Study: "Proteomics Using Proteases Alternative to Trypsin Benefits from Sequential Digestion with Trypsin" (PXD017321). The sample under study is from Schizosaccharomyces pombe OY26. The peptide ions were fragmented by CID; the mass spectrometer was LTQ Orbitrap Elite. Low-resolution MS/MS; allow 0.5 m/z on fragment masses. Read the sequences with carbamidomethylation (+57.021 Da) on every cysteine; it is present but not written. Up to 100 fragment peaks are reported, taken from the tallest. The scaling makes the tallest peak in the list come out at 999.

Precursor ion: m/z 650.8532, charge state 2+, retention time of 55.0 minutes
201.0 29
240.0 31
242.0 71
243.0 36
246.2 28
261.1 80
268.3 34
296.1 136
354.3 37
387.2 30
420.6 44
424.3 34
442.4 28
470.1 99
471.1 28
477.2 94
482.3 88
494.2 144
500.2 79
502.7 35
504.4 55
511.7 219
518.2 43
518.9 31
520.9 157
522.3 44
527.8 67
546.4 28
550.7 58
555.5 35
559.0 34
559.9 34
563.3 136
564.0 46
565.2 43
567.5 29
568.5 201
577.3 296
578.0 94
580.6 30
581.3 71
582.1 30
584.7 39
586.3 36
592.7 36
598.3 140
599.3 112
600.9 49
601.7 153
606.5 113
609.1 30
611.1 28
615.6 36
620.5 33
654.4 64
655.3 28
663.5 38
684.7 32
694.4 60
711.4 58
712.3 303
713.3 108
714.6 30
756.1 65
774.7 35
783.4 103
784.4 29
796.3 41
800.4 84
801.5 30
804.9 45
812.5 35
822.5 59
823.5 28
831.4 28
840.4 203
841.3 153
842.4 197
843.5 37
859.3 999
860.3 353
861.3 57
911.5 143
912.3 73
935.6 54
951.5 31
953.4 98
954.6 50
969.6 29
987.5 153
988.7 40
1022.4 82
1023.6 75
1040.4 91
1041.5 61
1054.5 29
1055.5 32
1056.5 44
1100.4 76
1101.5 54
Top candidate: VTIKPDEKELE (prob. 99%)
Modified residues: none; Theoretical neutral mass: 1299.6922 Da; Precursor mass error: -0.3 ppm; Explained intensity: 43%; Bonds covered: 8 of 10; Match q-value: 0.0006; From protein: Elongation factor 2 (eft201, O14460); Location: 305-315; Protein's organism: Schizosaccharomyces pombe; Order not fixed by the main ion series: V1-T2, P5-D6
What each peak is:
- b2, 201.0
- y2, 261.1
- b3-H2O, 296.1
- b4-H2O, 424.3
- b4, 442.4
- y8++, 494.2
- y4-H2O, 500.2
- y4, 518.2
- b9++, 520.9
- b5-NH3, 522.3
- b10++, 577.3
- b6, 654.4
- b6 iso1, 655.3
- b7, 783.4
- b7 iso1, 784.4
- y7-NH3, 842.4
- y7-NH3 iso1, 843.5
- y7, 859.3
- y7 iso1, 860.3
- b8, 911.5
- b8 iso1, 912.3
- y8, 987.5
- y8 iso1, 988.7
- b9-H2O, 1022.4
- b9, 1040.4
- b9 iso1, 1041.5